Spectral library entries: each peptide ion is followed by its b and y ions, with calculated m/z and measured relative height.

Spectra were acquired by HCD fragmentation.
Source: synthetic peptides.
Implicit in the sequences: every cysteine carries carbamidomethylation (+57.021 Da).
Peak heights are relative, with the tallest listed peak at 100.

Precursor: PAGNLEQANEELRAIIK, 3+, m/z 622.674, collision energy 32
<peaks>
147.113	41 [y1+]
169.097	41 [b2+]
226.119	19 [b3+]
260.197	29 [y2+]
340.162	22 [b4+]
357.255	5 [y6++]
373.281	3 [y3+]
421.777	3 [y7++]
444.318	4 [y4+]
453.246	16 [b5+]
486.298	2 [y8++]
543.319	4 [y9++]
578.838	11 [y10++]
582.288	15 [b6+]
600.419	9 [y5+]
642.867	21 [y11++]
707.388	40 [y12++]
710.347	7 [b7+]
711.852	14 [b13++]
713.503	12 [y6+]
747.371	47 [b14++]
763.930	25 [y13++]
781.384	6 [b8+]
803.913	20 [b15++]
820.952	14 [y14++]
842.546	12 [y7+]
849.463	100 [y15++]
860.455	9 [b16++]
884.981	94 [y16++]
895.427	3 [b9+]
971.588	13 [y8+]
1024.469	2 [b10+]
1085.631	22 [y9+]
1153.512	2 [b11+]
1156.668	23 [y10+]
1284.727	14 [y11+]
1413.770	8 [y12+]
</peaks>

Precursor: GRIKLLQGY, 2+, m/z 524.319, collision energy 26
<peaks>
182.081	30 [y1+]
214.130	10 [b2+]
239.103	31 [y2+]
327.214	6 [b3+]
341.242	8 [b6++]
367.161	36 [y3+]
405.271	59 [b7++]
433.782	47 [b8++]
455.309	25 [b4+]
480.245	15 [y4+]
568.393	42 [b5+]
593.329	7 [y5+]
681.477	100 [b6+]
721.424	4 [y6+]
809.536	36 [b7+]
834.508	9 [y7+]
866.557	6 [b8+]
</peaks>

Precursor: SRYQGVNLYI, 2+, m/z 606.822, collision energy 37
<peaks>
132.102	9 [y1+]
244.140	4 [b2+]
295.165	21 [y2+]
296.646	1 [b5++]
346.180	1 [b6++]
403.201	3 [b7++]
407.204	3 [b3+]
459.743	10 [b8++]
535.262	8 [b4+]
592.284	22 [b5+]
691.352	21 [b6+]
805.395	100 [b7+]
918.479	33 [b8+]
1081.542	4 [b9+]
</peaks>

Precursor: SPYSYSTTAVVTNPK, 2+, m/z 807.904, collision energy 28
<peaks>
147.113	25 [y1+]
185.092	41 [b2+]
244.166	40 [y2+]
348.155	44 [b3+]
358.208	20 [y3+]
435.187	43 [b4+]
459.256	28 [y4+]
558.325	28 [y5+]
598.251	13 [b5+]
657.393	23 [y6+]
685.283	9 [b6+]
715.862	2 [y13++]
728.430	25 [y7+]
764.388	20 [y14++]
829.478	35 [y8+]
930.525	43 [y9+]
958.415	5 [b9+]
1017.557	100 [y10+]
1057.484	5 [b10+]
1156.552	3 [b11+]
1180.621	50 [y11+]
1267.653	63 [y12+]
1371.643	2 [b13+]
1430.716	21 [y13+]
</peaks>

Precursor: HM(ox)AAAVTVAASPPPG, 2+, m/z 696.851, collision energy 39
<peaks>
173.092	39 [y2+]
270.145	100 [y3+]
285.102	11 [b2+]
349.668	3 [b7++]
356.139	5 [b3+]
367.198	73 [y4+]
399.202	3 [b8++]
427.176	8 [b4+]
434.721	3 [b9++]
454.230	1 [y5+]
498.213	13 [b5+]
597.281	13 [b6+]
698.329	11 [b7+]
797.397	7 [b8+]
868.435	4 [b9+]
939.472	2 [b10+]
1026.504	1 [b11+]
</peaks>

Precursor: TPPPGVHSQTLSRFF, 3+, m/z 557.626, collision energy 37
<peaks>
166.086	10 [y1+]
199.108	22 [b2+]
296.160	3 [b3+]
313.155	5 [y2+]
469.256	4 [y3+]
556.288	14 [y4+]
561.788	23 [y9++]
611.322	2 [y10++]
639.833	9 [y11++]
669.372	11 [y5+]
679.862	15 [b13++]
688.359	75 [y12++]
736.886	100 [y13++]
770.420	19 [y6+]
898.478	14 [y7+]
985.510	40 [y8+]
1122.569	20 [y9+]
1221.637	2 [y10+]
1278.659	7 [y11+]
1375.712	8 [y12+]
</peaks>

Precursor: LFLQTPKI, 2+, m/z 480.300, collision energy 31
<peaks>
132.102	6 [y1+]
260.197	20 [y2+]
261.160	54 [b2+]
350.224	2 [y6++]
357.250	93 [y3+]
374.244	3 [b3+]
423.758	3 [y7++]
458.297	34 [y4+]
586.356	23 [y5+]
699.440	100 [y6+]
828.498	6 [b7+]
846.508	53 [y7+]
</peaks>

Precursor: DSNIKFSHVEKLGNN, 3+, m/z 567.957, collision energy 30
<peaks>
133.061	43 [y1+]
203.066	29 [b2+]
247.104	7 [y2+]
304.125	5 [y3+]
317.109	36 [b3+]
387.211	6 [y7++]
417.209	10 [y4+]
430.193	17 [b4+]
455.741	18 [y8++]
465.227	56 [b8++]
499.257	11 [y9++]
514.762	13 [b9++]
545.304	15 [y5+]
572.791	33 [y10++]
579.283	14 [b10++]
636.838	100 [y11++]
643.330	8 [b11++]
674.347	63 [y6+]
693.380	45 [y12++]
699.872	4 [b12++]
705.357	7 [b6+]
728.383	26 [b13++]
750.402	39 [y13++]
773.415	43 [y7+]
785.405	20 [b14++]
792.389	19 [b7+]
910.474	5 [y8+]
929.448	20 [b8+]
997.506	5 [y9+]
1144.575	4 [y10+]
1157.559	3 [b10+]
</peaks>

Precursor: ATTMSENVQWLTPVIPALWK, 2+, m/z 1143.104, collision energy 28
<peaks>
274.140	2 [b3+]
333.192	11 [y2+]
405.180	2 [b4+]
446.276	5 [y3+]
492.212	2 [b5+]
517.313	2 [y4+]
614.366	100 [y5+]
621.255	3 [b6+]
727.450	14 [y6+]
735.298	7 [b7+]
826.519	1 [y7+]
834.366	23 [b8+]
923.571	71 [y8+]
962.425	8 [b9+]
1024.619	50 [y9+]
1137.703	32 [y10+]
1148.504	12 [b10+]
1261.588	8 [b11+]
1323.782	29 [y11+]
1362.636	8 [b12+]
1451.841	21 [y12+]
1550.909	4 [y13+]
1664.952	3 [y14+]
1671.841	1 [b15+]
</peaks>